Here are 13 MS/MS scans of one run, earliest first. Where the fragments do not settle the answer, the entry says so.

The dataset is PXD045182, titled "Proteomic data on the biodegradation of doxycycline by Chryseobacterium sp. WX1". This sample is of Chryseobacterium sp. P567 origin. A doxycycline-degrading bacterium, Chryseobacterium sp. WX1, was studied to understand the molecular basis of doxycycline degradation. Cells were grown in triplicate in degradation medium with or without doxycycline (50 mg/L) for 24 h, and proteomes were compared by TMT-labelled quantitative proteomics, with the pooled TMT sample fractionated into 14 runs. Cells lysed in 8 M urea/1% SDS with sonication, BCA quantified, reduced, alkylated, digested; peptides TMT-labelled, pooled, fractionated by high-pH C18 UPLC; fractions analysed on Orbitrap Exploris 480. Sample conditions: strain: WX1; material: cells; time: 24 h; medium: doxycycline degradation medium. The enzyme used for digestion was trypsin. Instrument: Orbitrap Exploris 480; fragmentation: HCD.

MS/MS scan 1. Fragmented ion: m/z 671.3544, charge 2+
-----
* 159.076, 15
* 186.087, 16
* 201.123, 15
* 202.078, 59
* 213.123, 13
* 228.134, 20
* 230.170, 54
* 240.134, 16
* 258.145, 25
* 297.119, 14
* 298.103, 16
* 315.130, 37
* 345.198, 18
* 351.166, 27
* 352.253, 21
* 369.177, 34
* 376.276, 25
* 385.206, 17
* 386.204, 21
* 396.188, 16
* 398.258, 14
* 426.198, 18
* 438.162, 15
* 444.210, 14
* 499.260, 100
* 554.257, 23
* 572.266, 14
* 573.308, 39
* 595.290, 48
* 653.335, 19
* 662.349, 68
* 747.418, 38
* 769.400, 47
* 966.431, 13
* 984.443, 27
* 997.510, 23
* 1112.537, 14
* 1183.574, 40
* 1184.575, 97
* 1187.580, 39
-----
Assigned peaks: none
Sequence: unknown

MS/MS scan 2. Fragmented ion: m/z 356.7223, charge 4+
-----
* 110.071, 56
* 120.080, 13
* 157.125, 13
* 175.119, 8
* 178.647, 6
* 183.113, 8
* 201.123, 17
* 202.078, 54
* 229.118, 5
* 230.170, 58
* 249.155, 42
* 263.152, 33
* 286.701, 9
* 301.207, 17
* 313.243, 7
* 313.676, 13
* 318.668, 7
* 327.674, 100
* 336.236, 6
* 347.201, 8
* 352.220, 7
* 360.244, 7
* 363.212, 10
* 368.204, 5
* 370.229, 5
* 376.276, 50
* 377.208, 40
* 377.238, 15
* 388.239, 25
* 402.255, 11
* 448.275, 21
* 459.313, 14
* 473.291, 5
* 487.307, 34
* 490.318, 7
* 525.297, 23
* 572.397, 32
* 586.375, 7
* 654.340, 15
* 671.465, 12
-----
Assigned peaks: {"376.276": "y1 +K[TMT6plex]", "459.313": "y2 +T[Dehydrated]", "572.397": "y3 +I", "286.701": "y3++", "671.465": "y4 +V", "336.236": "y4++", "301.207": "b1 +[TMT6plex]-A", "388.239": "b2 +S", "525.297": "b3 +H", "263.152": "b3++", "654.340": "b4 +E", "327.674": "b4++", "377.208": "b5++ +V", "370.229": "b2-H2O", "318.668": "b4-H2O++", "368.204": "b5-H2O++", "360.244": "a2", "352.220": "p-H2O++++", "201.123": "int. EV-CO", "229.118": "int. EV", "110.071": "immonium H", "230.170": "intact tag"}
Sequence: [TMT6plex]-ASHEVVIT[Dehydrated]K[TMT6plex]
ID confidence: 90%
Precursor mass error: +0.0 ppm
Residues the ladder does not order: none

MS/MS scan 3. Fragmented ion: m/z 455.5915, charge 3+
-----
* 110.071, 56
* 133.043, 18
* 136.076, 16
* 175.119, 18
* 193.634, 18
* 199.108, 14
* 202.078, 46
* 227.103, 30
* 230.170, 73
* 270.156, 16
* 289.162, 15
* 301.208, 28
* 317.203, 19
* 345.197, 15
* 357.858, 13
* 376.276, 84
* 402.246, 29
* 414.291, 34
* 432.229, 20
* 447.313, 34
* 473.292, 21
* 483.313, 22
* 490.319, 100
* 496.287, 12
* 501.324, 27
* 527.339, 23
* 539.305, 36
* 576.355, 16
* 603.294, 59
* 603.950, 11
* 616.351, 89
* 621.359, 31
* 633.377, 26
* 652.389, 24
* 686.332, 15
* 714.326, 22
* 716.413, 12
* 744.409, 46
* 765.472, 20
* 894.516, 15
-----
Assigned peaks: {"376.276": "y1 +K[TMT6plex]", "490.319": "y2 +N", "621.359": "y3 +M", "301.208": "b1 +[TMT6plex]-A", "414.291": "b2 +L", "501.324": "b3 +S", "616.351": "b4 +D", "744.409": "b5 +Q", "473.292": "y2-NH3", "483.313": "b3-H2O", "716.413": "a5", "230.170": "intact tag"}
Sequence: [TMT6plex]-ALSDQMNK[TMT6plex]
ID confidence: 90%
Precursor mass error: -0.6 ppm
Residues the ladder does not order: none

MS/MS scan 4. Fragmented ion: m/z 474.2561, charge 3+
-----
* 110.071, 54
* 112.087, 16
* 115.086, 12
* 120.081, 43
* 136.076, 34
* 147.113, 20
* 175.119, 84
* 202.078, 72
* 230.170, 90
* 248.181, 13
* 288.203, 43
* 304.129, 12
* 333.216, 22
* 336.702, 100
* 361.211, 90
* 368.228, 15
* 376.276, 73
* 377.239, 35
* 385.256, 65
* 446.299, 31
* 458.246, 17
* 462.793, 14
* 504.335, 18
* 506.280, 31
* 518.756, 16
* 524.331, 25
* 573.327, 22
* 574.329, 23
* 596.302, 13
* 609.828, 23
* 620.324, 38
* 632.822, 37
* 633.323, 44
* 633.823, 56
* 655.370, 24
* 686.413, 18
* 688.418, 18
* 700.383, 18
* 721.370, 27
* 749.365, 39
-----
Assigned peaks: {"175.119": "y1 +R", "288.203": "y2 +I", "385.256": "y3 +P", "336.702": "y5++ +MR", "458.246": "y7++ +NE", "377.239": "b1 +[TMT6plex]-F", "506.280": "b2 +E", "620.324": "b3 +N", "749.365": "b4 +E", "518.756": "b6++ +MR", "368.228": "y3-NH3", "524.331": "y4-NH3", "655.370": "y5-NH3", "721.370": "a4", "112.087": "immonium R-NH3", "120.081": "immonium F", "230.170": "intact tag"}
Sequence: [TMT6plex]-FENEMRPIR
ID confidence: 99%
Precursor mass error: -2.2 ppm
Cleavage: one end was not made by the enzyme
Residues the ladder does not order: M5-R6

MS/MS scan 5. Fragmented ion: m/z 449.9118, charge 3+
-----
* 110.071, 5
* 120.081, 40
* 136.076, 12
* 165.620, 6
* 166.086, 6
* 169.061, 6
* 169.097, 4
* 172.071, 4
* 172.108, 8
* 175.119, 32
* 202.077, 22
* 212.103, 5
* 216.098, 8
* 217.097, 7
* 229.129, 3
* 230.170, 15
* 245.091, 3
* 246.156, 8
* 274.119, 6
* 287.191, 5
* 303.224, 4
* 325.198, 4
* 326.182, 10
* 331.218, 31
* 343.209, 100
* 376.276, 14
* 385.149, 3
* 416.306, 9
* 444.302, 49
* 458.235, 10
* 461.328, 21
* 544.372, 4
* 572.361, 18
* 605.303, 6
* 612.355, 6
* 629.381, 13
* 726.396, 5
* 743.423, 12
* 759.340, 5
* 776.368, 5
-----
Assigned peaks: {"175.119": "y1 +R", "246.156": "y2 +A", "343.209": "y3 +P", "172.108": "y3++", "458.235": "y4 +D", "605.303": "y5 +F", "776.368": "y7 +GN", "331.218": "b1 +[TMT6plex]-T", "444.302": "b2 +L", "572.361": "b3 +Q", "629.381": "b4 +G", "743.423": "b5 +N", "229.129": "y2-NH3", "325.198": "y3-H2O", "326.182": "y3-NH3", "759.340": "y7-NH3", "612.355": "b4-NH3", "726.396": "b5-NH3", "303.224": "a1", "416.306": "a2", "169.097": "int. PA", "172.071": "int. GN", "120.081": "immonium F", "230.170": "intact tag"}
Sequence: [TMT6plex]-TLQGNFDPAR
ID confidence: 99%
Precursor mass error: -0.7 ppm
Cleavage: one end was not made by the enzyme
Residues the ladder does not order: none

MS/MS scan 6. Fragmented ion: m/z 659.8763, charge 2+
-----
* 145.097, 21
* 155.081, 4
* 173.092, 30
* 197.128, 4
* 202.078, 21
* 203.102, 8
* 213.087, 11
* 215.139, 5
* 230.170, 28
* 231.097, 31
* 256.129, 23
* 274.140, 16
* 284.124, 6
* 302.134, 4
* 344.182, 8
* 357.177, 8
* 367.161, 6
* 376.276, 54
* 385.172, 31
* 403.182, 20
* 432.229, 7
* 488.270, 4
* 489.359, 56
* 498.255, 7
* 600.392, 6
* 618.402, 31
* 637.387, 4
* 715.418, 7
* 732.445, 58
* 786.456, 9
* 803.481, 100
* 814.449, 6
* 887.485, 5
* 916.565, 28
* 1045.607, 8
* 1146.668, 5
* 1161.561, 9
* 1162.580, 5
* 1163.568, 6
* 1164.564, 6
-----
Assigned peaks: {"376.276": "y1 +K[TMT6plex]", "489.359": "y2 +L", "618.402": "y3 +E", "732.445": "y4 +N", "803.481": "y5 +A", "916.565": "y6 +I", "1045.607": "y7 +E", "173.092": "b2 +TA", "274.140": "b3 +T", "403.182": "b4 +E", "600.392": "y3-H2O", "715.418": "y4-NH3", "786.456": "y5-NH3", "155.081": "b2-H2O", "256.129": "b3-H2O", "385.172": "b4-H2O", "498.255": "b5-H2O", "145.097": "a2", "203.102": "int. TE-CO", "213.087": "int. TE-H2O", "231.097": "int. TE", "284.124": "int. ATE-H2O", "302.134": "int. ATE", "344.182": "int. TEI", "357.177": "int. NEL", "230.170": "intact tag"}
Sequence: TATEIANELK[TMT6plex]
ID confidence: 99%
Precursor mass error: +2.8 ppm
Residues the ladder does not order: T1-A2

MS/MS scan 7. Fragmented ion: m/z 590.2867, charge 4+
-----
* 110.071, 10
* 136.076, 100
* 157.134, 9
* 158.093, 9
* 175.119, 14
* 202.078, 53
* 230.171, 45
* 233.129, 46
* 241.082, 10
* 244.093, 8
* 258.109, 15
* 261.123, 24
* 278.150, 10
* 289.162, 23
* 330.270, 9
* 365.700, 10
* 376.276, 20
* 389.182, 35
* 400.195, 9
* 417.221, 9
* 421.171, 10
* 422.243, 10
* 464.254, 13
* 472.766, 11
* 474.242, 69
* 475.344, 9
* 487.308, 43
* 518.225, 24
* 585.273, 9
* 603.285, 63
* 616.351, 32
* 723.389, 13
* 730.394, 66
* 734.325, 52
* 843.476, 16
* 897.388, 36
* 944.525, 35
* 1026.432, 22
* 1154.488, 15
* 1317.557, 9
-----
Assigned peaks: {"175.119": "y1 +R", "289.162": "y3 +GG", "417.221": "y4 +Q", "474.242": "y5 +G", "603.285": "y6 +E", "734.325": "y7 +M", "897.388": "y8 +Y", "1026.432": "y9 +E", "1154.488": "y10 +Q", "1317.557": "y11 +Y", "487.308": "b2 +K[TMT6plex]E", "616.351": "b3 +E", "730.394": "b4 +N", "365.700": "b4++", "843.476": "b5 +L", "422.243": "b5++", "944.525": "b6 +T", "472.766": "b6++", "158.093": "y1-NH3", "400.195": "y4-NH3", "585.273": "y6-H2O", "464.254": "b6-NH3++", "330.270": "a1", "233.129": "int. PY-CO", "244.093": "int. EN", "258.109": "int. QE", "261.123": "int. PY", "389.182": "int. PYQ", "421.171": "int. YQE", "518.225": "int. PYQE", "136.076": "immonium Y", "230.171": "intact tag"}
Sequence: K[TMT6plex]EENLTPYQEYMEGQGGR
ID confidence: 95%
Precursor mass error: +0.7 ppm
Residues the ladder does not order: K1-E2

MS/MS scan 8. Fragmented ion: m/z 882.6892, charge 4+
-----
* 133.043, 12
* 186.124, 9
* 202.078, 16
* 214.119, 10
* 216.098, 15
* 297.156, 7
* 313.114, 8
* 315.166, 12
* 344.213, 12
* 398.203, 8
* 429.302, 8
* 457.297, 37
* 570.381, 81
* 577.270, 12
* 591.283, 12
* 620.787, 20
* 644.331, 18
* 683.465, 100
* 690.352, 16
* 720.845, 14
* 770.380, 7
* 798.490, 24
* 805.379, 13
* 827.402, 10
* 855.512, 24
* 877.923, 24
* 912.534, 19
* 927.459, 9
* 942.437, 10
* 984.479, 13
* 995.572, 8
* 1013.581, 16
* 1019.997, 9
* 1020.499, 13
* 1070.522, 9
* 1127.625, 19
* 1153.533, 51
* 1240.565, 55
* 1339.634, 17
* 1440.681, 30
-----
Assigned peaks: {"591.283": "y5", "690.352": "y6 +V", "805.379": "y7 +D", "942.437": "y8 +H", "1153.533": "y10 +PN", "577.270": "y10++", "1240.565": "y11 +S", "620.787": "y11++", "1339.634": "y12 +V", "1440.681": "y13 +T", "720.845": "y13++", "770.380": "y14++ +V", "827.402": "y15++ +N", "877.923": "y16++ +T", "927.459": "y17++ +V", "984.479": "y18++ +N", "1019.997": "y19++ +A", "1070.522": "y20++ +T", "344.213": "b1 +[TMT6plex]-N", "457.297": "b2 +I", "570.381": "b3 +L", "683.465": "b4 +I", "798.490": "b5 +N[Deamidated]", "855.512": "b6 +G", "912.534": "b7 +G", "1013.581": "b8 +T", "1127.625": "b9 +N", "995.572": "b8-H2O", "429.302": "a2", "186.124": "int. NV-CO", "214.119": "int. NV", "216.098": "int. TN", "297.156": "int. NVT-H2O", "315.166": "int. NVT", "398.203": "int. VSPN", "133.043": "immonium C(cam)", "1020.499": "y19++ 13C"}
Sequence: [TMT6plex]-NILIN[Deamidated]GGTNC[Carbamidomethyl]TTANVTNVTVSPNHDVTNSNR
ID confidence: 99%
Precursor mass error: +0.1 ppm
Residues the ladder does not order: C10-T11, P22-N23, T27-R31

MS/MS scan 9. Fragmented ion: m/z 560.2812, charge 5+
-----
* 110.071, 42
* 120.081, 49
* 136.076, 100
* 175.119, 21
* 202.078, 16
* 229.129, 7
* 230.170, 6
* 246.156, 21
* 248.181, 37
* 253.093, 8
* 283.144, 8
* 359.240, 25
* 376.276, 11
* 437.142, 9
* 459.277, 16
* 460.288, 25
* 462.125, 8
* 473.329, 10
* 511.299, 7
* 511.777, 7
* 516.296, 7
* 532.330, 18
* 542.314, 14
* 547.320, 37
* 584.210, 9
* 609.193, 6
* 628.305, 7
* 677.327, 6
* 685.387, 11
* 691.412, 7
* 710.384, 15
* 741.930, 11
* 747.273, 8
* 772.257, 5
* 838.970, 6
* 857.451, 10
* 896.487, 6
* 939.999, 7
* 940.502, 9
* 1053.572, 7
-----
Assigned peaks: {"175.119": "y1 +R", "246.156": "y2 +A", "359.240": "y3 +L", "460.288": "y4 +T", "547.320": "y5 +S", "710.384": "y6 +Y", "857.451": "y7 +F", "1053.572": "y9 +PV", "229.129": "y2-NH3", "253.093": "int. DH", "110.071": "immonium H", "120.081": "immonium F", "136.076": "immonium Y", "230.170": "intact tag"}
Sequence: [TMT6plex]-NEDHFYLSN[Deamidated]GHISPVFYSTLAR
ID confidence: 60%
Other possibilities: [TMT6plex]-N[Deamidated]EDHFYLSNGHISPVFYSTLAR [30%]

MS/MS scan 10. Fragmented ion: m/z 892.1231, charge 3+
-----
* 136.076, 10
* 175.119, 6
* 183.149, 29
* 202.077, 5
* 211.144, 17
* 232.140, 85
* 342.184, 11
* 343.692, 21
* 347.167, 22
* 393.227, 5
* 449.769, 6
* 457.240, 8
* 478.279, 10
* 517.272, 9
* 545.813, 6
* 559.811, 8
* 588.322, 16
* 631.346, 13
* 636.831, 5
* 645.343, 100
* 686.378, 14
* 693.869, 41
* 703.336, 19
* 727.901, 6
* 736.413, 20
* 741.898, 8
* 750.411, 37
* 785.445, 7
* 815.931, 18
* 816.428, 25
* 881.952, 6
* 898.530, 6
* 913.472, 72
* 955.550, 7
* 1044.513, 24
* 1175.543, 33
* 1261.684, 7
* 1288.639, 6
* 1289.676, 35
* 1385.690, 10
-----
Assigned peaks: {"175.119": "y1 +R", "232.140": "y2 +G", "347.167": "y3 +N[Deamidated]", "517.272": "y5 +AV", "703.336": "y7 +GE", "913.472": "y9 +PI", "457.240": "y9++", "1044.513": "y10 +M", "1175.543": "y11 +M", "1288.639": "y12 +I", "1385.690": "y13 +P", "686.378": "b4", "343.692": "b4++", "785.445": "b5 +V", "393.227": "b5++", "898.530": "b6 +I", "449.769": "b6++", "955.550": "b7 +G", "478.279": "b7++", "559.811": "b8++ +Y", "588.322": "b9++ +G", "1289.676": "b10 +N", "645.343": "b10++", "693.869": "b11++ +P", "750.411": "b12++ +I", "815.931": "b13++ +M", "636.831": "b10-NH3++", "741.898": "b12-NH3++", "1261.684": "a10", "183.149": "int. PI-CO", "211.144": "int. PI", "342.184": "int. PIM", "136.076": "immonium Y", "816.428": "b13++ 13C"}
Sequence: [TMT6plex]-RGQDVIGYGNPIMMPIGEAVN[Deamidated]GR
ID confidence: 99%
Precursor mass error: -3.6 ppm
Residues the ladder does not order: R1-D4, P15-I16, G17-E18, A19-V20

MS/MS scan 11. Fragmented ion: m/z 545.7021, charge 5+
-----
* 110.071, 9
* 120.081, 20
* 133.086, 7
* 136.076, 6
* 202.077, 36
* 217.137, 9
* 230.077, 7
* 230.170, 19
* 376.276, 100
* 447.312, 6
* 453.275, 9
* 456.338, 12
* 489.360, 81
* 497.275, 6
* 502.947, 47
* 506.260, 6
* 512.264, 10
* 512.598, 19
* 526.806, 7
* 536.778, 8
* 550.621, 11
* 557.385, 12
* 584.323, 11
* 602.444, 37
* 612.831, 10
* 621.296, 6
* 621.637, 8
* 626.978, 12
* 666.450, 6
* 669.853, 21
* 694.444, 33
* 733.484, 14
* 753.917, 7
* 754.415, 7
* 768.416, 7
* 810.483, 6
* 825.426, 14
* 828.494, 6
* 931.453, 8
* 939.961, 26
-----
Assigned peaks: {"376.276": "y1 +K[TMT6plex]", "489.360": "y2 +I", "602.444": "y3 +L", "733.484": "y4 +M", "456.338": "b2 +[TMT6plex]-II", "557.385": "b3 +T", "694.444": "b4 +H", "453.275": "b6++ +PN", "526.806": "b7++ +F", "825.426": "b13++", "939.961": "b15++ +ND", "931.453": "b15-NH3++", "666.450": "a4", "230.077": "int. DN", "110.071": "immonium H", "120.081": "immonium F", "230.170": "intact tag"}
Sequence: [TMT6plex]-IITHPNFN[Ammonia-loss]GNTLDNDIMLIK[TMT6plex]
ID confidence: 35%
Other possibilities: [TMT6plex]-IITHPNFNGN[Ammonia-loss]TLDNDIMLIK[TMT6plex] [35%]
Localization is not certain.

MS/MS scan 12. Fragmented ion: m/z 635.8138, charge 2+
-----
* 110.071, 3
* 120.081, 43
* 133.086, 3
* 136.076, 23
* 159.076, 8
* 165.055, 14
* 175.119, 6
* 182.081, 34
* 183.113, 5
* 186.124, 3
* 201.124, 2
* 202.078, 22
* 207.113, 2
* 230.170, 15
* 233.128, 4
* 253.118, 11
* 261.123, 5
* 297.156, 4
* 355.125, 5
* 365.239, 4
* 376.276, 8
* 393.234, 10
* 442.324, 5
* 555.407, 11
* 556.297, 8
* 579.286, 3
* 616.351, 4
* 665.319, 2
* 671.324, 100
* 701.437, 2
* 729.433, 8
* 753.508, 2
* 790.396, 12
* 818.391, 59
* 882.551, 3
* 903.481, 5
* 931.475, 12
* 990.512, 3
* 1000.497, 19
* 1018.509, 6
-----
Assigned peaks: {"182.081": "y1 +Y", "253.118": "y2 +A", "393.234": "b1 +[TMT6plex]-Y", "556.297": "b2 +Y", "671.324": "b3 +D", "818.391": "b4 +F", "931.475": "b5 +L", "1018.509": "b6 +S", "1000.497": "b6-H2O", "365.239": "a1", "790.396": "a4", "903.481": "a5", "990.512": "a6", "159.076": "int. SA", "183.113": "int. LS-H2O", "201.124": "int. LS", "120.081": "immonium F", "136.076": "immonium Y", "230.170": "intact tag"}
Sequence: [TMT6plex]-YYDFLSAY
ID confidence: 99%
Precursor mass error: +0.8 ppm
Cleavage: one end was not made by the enzyme
Residues the ladder does not order: none

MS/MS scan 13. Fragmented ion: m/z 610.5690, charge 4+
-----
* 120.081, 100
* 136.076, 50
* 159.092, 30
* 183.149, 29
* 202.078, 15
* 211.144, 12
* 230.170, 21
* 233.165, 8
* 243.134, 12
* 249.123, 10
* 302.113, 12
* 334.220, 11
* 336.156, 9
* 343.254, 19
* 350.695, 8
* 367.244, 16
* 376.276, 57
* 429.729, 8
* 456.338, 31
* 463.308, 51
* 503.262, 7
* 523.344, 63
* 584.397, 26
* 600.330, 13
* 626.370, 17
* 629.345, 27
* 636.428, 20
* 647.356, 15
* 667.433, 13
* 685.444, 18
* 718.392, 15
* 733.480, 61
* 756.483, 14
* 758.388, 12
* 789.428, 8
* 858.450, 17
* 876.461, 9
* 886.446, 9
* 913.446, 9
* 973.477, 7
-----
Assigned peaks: {"376.276": "y1 +K[TMT6plex]", "463.308": "y2 +S", "626.370": "y3 +Y", "913.446": "y6 +N[Deamidated]GD", "647.356": "b5", "718.392": "b6 +A", "789.428": "b7 +A", "876.461": "b8 +S", "629.345": "b5-H2O", "858.450": "b8-H2O", "243.134": "int. LE", "120.081": "immonium F", "136.076": "immonium Y", "230.170": "intact tag"}
Sequence: [TMT6plex]-GTTGTAASFLELFN[Deamidated]GDYSK[TMT6plex] picked at isotope +1
ID confidence: 90%
Residues the ladder does not order: G1-T5, F9-F13, N14-D16